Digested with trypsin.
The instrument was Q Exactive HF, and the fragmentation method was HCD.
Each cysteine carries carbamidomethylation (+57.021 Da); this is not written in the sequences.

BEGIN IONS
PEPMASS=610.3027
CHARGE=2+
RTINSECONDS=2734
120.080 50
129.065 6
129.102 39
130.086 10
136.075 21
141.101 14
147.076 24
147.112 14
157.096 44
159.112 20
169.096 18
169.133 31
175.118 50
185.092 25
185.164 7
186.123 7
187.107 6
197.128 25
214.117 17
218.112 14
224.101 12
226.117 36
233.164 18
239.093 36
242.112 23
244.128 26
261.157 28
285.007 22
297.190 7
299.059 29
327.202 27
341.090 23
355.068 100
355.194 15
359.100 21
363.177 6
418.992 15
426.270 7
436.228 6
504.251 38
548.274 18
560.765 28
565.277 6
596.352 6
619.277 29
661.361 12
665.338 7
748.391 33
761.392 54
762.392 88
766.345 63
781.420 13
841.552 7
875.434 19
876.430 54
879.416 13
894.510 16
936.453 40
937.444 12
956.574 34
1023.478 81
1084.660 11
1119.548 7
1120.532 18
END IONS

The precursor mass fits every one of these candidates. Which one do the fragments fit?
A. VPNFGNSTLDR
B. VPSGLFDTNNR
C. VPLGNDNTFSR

Option B, VPSGLFDTNNR. Matched b and y ions per candidate: 5 for A, 10 for B and 5 for C.

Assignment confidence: 99%
Assignments: y1 (175.118), y4 (504.251), y5 (619.277), y6 (766.345), y7 (879.416), y8 (936.453), y9 (1023.478), y10 (1120.532), y10^2 (560.765), b2 (197.128), a2 (169.133), internal-PSG-H2O (224.101), internal-PSG (242.112), internal-PSGL (355.194), immonium F (120.080)
Likely interfering peptide: VGSVNPVENFR/2 at m/z 609.31, with b2 (157.096), b3 (244.128), y3 (436.228), y6 (761.392), y7 (875.434)